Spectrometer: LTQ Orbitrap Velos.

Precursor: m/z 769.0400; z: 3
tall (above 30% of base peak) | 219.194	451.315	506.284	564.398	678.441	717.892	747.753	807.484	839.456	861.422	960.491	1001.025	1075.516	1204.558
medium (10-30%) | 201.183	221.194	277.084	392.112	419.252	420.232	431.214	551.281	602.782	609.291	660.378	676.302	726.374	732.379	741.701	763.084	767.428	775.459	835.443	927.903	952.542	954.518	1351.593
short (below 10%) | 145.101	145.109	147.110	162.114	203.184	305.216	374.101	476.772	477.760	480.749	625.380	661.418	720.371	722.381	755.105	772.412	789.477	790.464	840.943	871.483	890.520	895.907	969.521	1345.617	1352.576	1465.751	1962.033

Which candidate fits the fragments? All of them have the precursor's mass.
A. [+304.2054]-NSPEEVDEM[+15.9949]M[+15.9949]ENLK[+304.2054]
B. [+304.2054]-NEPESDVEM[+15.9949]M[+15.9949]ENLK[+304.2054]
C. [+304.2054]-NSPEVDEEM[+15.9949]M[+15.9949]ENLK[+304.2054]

A: [+304.2054]-NSPEEVDEM[+15.9949]M[+15.9949]ENLK[+304.2054]. Matches (b and y ions) = 16 for A, 12 for B and 13 for C.

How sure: high, 99%
What each peak is: 451.32 -> y1; 960.49 -> b6; 1075.52 -> b7; 861.42 -> b5; 678.44 -> y3; 1204.56 -> b8; 807.48 -> y4; 564.40 -> y2; 506.28 -> b2; 1351.59 -> b9; 954.52 -> y5; 732.38 -> b4; 419.25 -> b1; 392.11 -> DEM[+15.9949] internal; 551.28 -> y6^2+; 277.08 -> EM[+15.9949] internal; 890.52 -> y5-CH4SO; 1352.58 -> b9 13C; 1345.62 -> y8; 305.22 -> cleaved tag; 477.76 -> y5^2+; 789.48 -> y4-H2O; 790.46 -> y4-NH3; 661.42 -> y3-NH3; 374.10 -> DEM[+15.9949]-H2O internal